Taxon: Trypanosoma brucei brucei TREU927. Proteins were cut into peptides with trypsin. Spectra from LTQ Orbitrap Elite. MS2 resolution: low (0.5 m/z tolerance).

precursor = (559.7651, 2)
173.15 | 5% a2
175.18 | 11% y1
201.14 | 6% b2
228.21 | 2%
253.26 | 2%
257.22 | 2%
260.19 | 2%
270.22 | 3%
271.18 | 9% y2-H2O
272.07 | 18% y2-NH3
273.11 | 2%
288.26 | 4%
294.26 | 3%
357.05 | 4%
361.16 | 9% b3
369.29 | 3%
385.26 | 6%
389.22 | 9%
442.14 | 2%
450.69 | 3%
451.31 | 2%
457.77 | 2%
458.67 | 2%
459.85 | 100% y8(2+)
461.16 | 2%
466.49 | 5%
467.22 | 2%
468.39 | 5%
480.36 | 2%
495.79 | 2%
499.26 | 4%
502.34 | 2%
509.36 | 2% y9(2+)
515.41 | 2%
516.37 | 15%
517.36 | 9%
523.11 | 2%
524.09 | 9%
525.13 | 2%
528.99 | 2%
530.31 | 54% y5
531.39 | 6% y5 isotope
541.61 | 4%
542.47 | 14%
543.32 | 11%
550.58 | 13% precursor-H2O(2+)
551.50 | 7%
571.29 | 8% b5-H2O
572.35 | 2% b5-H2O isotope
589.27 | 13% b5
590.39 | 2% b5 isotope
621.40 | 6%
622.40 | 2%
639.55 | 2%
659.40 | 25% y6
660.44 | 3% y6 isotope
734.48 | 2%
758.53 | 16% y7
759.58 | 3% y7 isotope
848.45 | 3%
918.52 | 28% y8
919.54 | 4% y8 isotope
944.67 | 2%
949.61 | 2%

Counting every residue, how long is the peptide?
The peptide is 10 residues long.

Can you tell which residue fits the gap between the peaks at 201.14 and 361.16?
Peak-to-peak difference 160.02; matches cysteine (C) with carbamidomethylation, residue mass 160.03.

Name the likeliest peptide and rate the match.
TVC(+57.02)VEPGSNR, probability 0.99

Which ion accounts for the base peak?
m/z: 459.85 | Ion: y8(2+) | Description: the last 8 residues (CVEPGSNR), charge 2+

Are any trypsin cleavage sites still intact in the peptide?
No site was missed.

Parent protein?
Ribosomal protein L11, putative (30M24.135, Q586R9), residues 16 to 25.